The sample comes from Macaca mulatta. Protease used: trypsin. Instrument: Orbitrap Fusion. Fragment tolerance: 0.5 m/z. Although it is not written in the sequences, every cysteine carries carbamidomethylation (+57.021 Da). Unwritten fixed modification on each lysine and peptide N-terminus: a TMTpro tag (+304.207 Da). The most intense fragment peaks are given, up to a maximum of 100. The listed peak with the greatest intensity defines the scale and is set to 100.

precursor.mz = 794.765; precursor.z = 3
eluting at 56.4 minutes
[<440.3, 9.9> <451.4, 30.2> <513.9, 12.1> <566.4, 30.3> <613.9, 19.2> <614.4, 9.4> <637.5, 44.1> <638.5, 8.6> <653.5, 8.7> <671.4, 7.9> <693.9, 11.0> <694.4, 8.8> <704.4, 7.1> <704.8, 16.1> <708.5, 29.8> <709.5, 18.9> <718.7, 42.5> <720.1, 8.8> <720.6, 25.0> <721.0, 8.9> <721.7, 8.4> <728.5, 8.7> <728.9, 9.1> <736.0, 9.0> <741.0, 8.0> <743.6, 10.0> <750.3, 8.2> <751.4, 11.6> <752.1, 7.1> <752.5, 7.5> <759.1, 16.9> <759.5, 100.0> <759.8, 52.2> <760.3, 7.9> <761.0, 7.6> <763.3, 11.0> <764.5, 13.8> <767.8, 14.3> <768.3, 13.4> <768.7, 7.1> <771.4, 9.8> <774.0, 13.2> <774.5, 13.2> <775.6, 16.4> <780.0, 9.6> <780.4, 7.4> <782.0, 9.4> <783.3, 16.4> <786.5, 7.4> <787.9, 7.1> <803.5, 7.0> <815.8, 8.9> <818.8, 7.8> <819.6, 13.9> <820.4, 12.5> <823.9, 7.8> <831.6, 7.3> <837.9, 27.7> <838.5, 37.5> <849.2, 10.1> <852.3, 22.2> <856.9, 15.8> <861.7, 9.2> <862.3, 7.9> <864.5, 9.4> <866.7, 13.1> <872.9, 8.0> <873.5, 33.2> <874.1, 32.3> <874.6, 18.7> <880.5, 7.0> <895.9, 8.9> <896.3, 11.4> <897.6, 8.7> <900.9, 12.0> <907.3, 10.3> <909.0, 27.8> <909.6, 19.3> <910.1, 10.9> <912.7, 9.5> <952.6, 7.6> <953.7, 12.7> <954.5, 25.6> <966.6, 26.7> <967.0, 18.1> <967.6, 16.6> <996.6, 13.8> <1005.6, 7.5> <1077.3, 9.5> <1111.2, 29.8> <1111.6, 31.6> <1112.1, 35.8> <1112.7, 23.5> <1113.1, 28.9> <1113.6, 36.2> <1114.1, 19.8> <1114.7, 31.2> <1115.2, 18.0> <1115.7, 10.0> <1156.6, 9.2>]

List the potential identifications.
KAAFAECCQAADK
Match probability: 99%

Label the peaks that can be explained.
451.4 y1, 566.4 y2, 637.5 y3, 708.5 y4, 996.6 y6, 1156.6 y7, 787.9 y11²⁺, 613.9 b6²⁺, 693.9 b7²⁺, 774.0 b8²⁺, 837.9 b9²⁺, 873.5 b10²⁺, 909.0 b11²⁺, 966.6 b12²⁺, 638.5 y3+i